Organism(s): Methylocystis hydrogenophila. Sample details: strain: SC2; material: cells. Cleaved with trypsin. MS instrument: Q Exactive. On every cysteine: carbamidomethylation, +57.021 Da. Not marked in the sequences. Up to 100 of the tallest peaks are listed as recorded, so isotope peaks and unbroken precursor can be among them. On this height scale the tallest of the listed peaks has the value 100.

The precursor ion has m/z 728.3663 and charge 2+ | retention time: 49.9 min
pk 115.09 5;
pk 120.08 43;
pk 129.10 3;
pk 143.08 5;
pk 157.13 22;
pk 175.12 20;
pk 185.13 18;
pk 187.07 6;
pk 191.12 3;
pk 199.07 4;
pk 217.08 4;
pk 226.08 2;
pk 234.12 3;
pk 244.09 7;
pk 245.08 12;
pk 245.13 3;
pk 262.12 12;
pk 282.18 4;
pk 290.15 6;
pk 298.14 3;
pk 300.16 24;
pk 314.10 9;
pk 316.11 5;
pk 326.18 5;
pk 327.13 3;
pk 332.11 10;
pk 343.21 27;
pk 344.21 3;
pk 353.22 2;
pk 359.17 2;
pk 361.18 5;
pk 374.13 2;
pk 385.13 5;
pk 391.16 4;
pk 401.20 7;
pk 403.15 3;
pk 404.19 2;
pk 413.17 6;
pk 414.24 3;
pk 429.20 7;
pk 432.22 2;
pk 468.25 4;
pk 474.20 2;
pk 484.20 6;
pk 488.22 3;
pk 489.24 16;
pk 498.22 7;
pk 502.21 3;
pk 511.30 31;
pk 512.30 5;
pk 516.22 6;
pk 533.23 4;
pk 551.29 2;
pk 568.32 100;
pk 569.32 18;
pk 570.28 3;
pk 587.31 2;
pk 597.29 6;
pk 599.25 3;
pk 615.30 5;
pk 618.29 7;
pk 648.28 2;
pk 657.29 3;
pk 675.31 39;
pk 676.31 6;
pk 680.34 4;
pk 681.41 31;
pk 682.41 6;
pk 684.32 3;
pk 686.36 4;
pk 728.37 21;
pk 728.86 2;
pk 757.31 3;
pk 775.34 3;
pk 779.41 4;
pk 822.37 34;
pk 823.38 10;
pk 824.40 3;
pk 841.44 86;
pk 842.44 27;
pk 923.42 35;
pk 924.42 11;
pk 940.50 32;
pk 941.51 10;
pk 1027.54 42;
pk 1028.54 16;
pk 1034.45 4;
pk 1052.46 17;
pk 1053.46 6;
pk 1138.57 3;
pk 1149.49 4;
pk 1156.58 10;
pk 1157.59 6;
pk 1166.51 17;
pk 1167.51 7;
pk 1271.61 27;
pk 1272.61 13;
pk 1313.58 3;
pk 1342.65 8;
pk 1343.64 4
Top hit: LADESVCIGPAPAR
ID confidence: 99%
Other contenders: none
Mods: only the fixed ones; Calculated mass: 1454.7188 Da; Precursor error: -0.5 ppm; Intensity explained: 64%; Precursor neutral mass: 1454.718 Da
Interpreted peaks: 157.13 is a2 | 175.12 is y1 | 185.13 is b2 | 187.07 is AD internal | 199.07 is ES-H2O internal | 217.08 is ES internal | 245.08 is DE internal | 300.16 is b3 | 314.10 is DES-H2O internal | 316.11 is ADE internal | 326.18 is y3-NH3 | 332.11 is DES internal | 343.21 is y3 | 344.21 is y3 13C | 401.20 is a4 | 403.15 is ADES internal | 414.24 is y4 | 429.20 is b4 | 498.22 is b5-H2O | 511.30 is y5 | 512.30 is y5 13C | 551.29 is y6-NH3 | 568.32 is y6 | 569.32 is y6 13C | 570.28 is y11-NH3++ | 587.31 is a6 | 597.29 is b6-H2O | 615.30 is b6 | 681.41 is y7 | 682.41 is y7 13C | 728.37 is p++ | 757.31 is b7-H2O | 824.40 is y8-NH3 | 841.44 is y8 | 842.44 is y8 13C | 940.50 is y9 | 941.51 is y9 13C | 1027.54 is y10 | 1028.54 is y10 13C | 1138.57 is y11-H2O | 1156.58 is y11 | 1157.59 is y11 13C | 1271.61 is y12 | 1272.61 is y12 13C | 1342.65 is y13